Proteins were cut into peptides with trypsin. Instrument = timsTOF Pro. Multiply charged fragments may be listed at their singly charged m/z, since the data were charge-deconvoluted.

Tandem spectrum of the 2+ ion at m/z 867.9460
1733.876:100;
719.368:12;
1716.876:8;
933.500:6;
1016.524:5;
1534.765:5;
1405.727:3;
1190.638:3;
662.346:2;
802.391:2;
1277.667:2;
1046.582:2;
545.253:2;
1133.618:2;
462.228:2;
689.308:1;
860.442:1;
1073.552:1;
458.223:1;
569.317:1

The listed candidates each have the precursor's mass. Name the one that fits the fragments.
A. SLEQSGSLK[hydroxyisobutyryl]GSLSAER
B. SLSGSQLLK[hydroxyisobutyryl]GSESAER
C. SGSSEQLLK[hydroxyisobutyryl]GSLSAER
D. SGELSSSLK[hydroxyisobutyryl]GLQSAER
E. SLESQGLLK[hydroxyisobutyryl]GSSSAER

Answer: A
How many b and y ions does each candidate match? 16 for A, 2 for B, 9 for C, 1 for D and 6 for E.

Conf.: fairly confident
Marked peaks: 458.223 (b4) | 462.228 (y4) | 545.253 (b5) | 662.346 (y6) | 689.308 (b7) | 719.368 (y7) | 802.391 (b8) | 933.500 (y8) | 1016.524 (b9) | 1046.582 (y9) | 1073.552 (b10) | 1133.618 (y10) | 1190.638 (y11) | 1277.667 (y12) | 1405.727 (y13) | 1534.765 (y14)